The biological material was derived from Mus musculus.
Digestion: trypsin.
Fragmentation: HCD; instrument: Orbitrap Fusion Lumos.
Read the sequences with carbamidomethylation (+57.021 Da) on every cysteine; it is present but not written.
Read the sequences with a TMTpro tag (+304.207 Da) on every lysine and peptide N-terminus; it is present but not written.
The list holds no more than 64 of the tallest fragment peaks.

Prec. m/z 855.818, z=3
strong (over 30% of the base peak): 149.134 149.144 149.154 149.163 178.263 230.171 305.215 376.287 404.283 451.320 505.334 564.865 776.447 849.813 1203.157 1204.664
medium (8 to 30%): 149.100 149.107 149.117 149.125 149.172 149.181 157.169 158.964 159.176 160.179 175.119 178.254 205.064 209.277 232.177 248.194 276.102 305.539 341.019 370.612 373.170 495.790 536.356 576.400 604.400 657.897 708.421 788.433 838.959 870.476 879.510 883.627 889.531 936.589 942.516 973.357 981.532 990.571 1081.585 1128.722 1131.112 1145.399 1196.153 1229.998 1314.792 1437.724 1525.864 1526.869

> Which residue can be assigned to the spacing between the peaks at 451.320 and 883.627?
They sit 432.307 apart, and that matches lysine (K) with a TMTpro tag (residue mass 432.302).

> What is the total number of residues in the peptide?
Number of residues: 16.

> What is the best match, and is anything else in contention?
VTVGDITCTGEGTSKK (99%)

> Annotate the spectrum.
776.447: b5, 404.283: b1, 451.320: y1, 505.334: b2, 305.215: tag ion, 564.865: y5^2+, 376.287: a1, 849.813: parent-H2O^3+, 1128.722: y5, 889.531: b6, 1081.585: y15^2+, 838.959: y10^2+, 1314.792: y7, 604.400: b3, 657.897: y7^2+, 990.571: b7, 981.532: y13^2+, 536.356: y4^2+, 883.627: y2, 1437.724: b11, 788.433: y9^2+, 708.421: y8^2+, 373.170: TVGD internal, 576.400: a3

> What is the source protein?
Interferon-inducible double-stranded RNA-dependent protein kinase activator A (Prkra, Q9WTX2), residues 70 to 85.

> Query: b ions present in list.
b1, b2, b3, b5, b6, b7 and b11.